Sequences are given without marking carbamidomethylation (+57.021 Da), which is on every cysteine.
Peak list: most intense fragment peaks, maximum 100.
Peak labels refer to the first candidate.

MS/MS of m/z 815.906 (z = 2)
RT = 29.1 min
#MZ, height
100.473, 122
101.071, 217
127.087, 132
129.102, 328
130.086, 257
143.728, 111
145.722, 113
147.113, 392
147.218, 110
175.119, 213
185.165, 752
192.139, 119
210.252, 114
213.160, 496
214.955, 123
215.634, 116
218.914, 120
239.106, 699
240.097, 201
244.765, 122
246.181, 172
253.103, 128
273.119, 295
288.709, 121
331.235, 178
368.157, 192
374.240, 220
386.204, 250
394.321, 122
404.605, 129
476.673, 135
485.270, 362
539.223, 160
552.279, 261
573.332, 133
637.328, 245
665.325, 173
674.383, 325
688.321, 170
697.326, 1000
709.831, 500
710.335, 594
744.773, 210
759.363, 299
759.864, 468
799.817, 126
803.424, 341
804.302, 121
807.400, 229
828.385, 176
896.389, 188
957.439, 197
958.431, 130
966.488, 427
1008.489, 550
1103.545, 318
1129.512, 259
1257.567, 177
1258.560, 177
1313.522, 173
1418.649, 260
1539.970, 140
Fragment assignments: {"a2+": 185.165, "y12++ isotope": 710.335, "y12++": 709.831, "b2+": 213.160, "y13++ isotope": 759.864, "y8+": 966.488, "y1+": 147.113, "y4-NH3+": 485.270, "y7+": 803.424, "y1-H2O+": 129.102, "y6+": 674.383, "y9+": 1103.545, "y13++": 759.363, "y9++": 552.279, "y12+": 1418.649, "b10+": 1129.512, "y1-NH3+": 130.086, "a6+": 637.328, "precursor-NH3++": 807.400, "y3+": 374.240, "imm. Q": 101.071, "b11+ isotope": 1258.560, "b11+": 1257.567, "b7+": 828.385, "b6+": 665.325, "y2+": 246.181, "y5+": 573.332}
First choice: IVGEEHYETAQQVK
Estimated confidence: 99%
Calculated monoisotopic mass: 1629.7999 Da
Matched intensity: 55%
Bonds covered: 11 of 13
From protein: ATP synthase subunit beta, chloroplastic (atpB, P19366)
Residues whose order the peaks leave open: G3-E5

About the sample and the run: Percoll-gradient chloroplasts from rosette leaves; lysis with PreOmics iST buffer, S-trap trypsin digestion; nanoLC (EASY-nLC 1200, Aurora 25 cm C18, 160 min gradient) on Q Exactive HF, positive ESI, data-dependent top-12 MS/MS; label-free quantification. Sample details: organism: Arabidopsis thaliana; strain: Col-0; material: purified chloroplasts from rosette leaves; time: about 9 weeks after sowing; medium: potting mix, short day (10 h light); extract: PreOmics iST lysis, S-trap tryptic digest. The proteins underwent trypsin digestion. The instrument in this experiment was Q Exactive HF; ions were fragmented by HCD.